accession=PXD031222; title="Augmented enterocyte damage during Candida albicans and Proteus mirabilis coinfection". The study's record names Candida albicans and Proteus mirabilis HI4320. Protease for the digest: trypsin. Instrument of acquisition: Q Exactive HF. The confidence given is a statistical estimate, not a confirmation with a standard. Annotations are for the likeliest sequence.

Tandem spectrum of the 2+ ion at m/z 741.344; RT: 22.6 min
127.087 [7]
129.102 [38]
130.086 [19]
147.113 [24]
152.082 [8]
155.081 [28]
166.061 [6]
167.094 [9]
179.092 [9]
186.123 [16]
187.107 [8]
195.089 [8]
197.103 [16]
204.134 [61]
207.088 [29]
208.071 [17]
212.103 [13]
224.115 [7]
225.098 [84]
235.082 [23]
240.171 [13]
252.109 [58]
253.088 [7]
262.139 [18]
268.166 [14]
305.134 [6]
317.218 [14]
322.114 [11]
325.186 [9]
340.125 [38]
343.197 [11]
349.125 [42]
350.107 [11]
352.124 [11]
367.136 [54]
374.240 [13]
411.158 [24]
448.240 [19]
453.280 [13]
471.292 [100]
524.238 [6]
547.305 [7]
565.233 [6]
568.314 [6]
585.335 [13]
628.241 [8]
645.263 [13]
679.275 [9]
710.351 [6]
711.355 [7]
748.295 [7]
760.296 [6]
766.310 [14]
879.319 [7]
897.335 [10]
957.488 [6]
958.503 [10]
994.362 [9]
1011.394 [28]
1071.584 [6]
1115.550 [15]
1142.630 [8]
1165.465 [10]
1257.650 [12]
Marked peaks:
- y1 +K, 147.113
- y2 +G, 204.134
- y3 +I, 317.218
- y4 +G, 374.240
- y5 +P, 471.292
- y6 +N, 585.335
- y11, 1115.550
- b2 +HN, 252.109
- b3 +D, 367.136
- b5 +PT, 565.233
- b6 +N, 679.275
- b7 +S, 766.310
- b9 +MN, 1011.394
- b11 +PG, 1165.465
- y1-H2O, 129.102
- y1-NH3, 130.086
- y2-H2O, 186.123
- y2-NH3, 187.107
- y6-NH3, 568.314
- b2-NH3, 235.082
- b3-H2O, 349.125
- b3-NH3, 350.107
- b7-H2O, 748.295
- b9-NH3, 994.362
- a2, 224.115
- PG-CO internal, 127.087
- PG internal, 155.081
- NP internal, 212.103
- PGI internal, 268.166
- PGIG internal, 325.186
- PTNSMN internal, 645.263
Sequences that fit:
* HNDPTNSMNPGIGK	0.99
Modified residues: none | Chemical formula: C60H96N20O22S | Backbone bonds with an ion: 11 of 13 | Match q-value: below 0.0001 | Taxon: Proteus mirabilis | Order not shown by the fragments: H1-N2, P4-T5
Probable second peptide in the scan: SHDALTATHVSVDK/2 at m/z 740.87, with b2 225.098, y2 262.139, b3 340.125, b4 411.158, y4 448.240, y5 547.305